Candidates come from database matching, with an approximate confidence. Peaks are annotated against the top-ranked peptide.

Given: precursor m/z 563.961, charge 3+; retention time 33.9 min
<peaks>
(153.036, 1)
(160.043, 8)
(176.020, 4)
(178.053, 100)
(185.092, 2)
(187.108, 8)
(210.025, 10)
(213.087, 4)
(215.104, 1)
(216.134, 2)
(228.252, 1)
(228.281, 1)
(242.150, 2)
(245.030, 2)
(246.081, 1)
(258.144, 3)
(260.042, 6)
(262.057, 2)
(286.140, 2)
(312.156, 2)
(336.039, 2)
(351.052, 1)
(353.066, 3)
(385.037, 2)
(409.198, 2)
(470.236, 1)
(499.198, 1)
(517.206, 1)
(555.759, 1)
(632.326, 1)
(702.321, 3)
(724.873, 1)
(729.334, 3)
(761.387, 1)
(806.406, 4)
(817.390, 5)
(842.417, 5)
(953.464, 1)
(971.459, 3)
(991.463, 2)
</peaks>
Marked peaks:
* 632.326 = y6
* 761.387 = y7 +E
* 991.463 = y9 +TQ[Deamidated]
* 724.873 = y13 2+
* 242.150 = b2 +LQ
Proposed peptide: LQLESKTQ[Deamidated]ESANNVK, toss-up
Measured neutral mass: 1688.861 Da

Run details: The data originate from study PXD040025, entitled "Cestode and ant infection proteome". Species sampled: Temnothorax nylanderi. Proteolysis: trypsin. Fragmentation was carried out by HCD, with Q Exactive HF as the instrument.